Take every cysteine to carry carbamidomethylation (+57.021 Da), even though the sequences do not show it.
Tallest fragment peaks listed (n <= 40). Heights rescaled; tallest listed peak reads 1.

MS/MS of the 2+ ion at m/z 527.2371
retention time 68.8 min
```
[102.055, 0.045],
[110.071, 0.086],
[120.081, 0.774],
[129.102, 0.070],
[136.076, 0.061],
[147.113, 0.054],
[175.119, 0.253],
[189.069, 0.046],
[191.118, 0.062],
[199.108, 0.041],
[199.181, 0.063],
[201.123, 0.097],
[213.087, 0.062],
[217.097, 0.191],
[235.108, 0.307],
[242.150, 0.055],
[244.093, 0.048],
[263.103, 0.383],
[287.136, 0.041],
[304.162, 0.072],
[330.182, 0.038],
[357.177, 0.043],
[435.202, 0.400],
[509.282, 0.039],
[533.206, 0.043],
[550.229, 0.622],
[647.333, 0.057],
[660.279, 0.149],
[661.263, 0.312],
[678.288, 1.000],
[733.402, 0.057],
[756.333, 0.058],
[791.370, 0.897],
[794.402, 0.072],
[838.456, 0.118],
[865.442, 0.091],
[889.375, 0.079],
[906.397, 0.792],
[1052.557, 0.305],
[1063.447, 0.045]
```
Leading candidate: FDIQDMER, 99%
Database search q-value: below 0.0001
Source protein: Tyrosinase copper-binding domain-containing protein (g.24547, A0A1B6ERM2)
Position in protein: 214-221
Stretches of unproven order: none
Marked peaks:
mz,ion
175.119,y1
304.162,y2
435.202,y3
550.229,y4
678.288,y5
791.370,y6
906.397,y7
263.103,b2
287.136,y2-NH3
533.206,y4-NH3
660.279,y5-H2O
661.263,y5-NH3
889.375,y7-NH3
235.108,a2
242.150,int(IQ)
244.093,int(QD)
357.177,int(DIQ)
102.055,imm. E
120.081,imm. F

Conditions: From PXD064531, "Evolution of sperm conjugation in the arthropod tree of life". Experimental condition: organism: Cuerna striata; material: spermatostyles (pooled from several males); extract: SDS-PAGE gel slice, in-gel tryptic digest; fraction: gel slice 3. The digesting enzyme was trypsin. The experiment used Orbitrap Fusion Lumos as its mass spectrometer.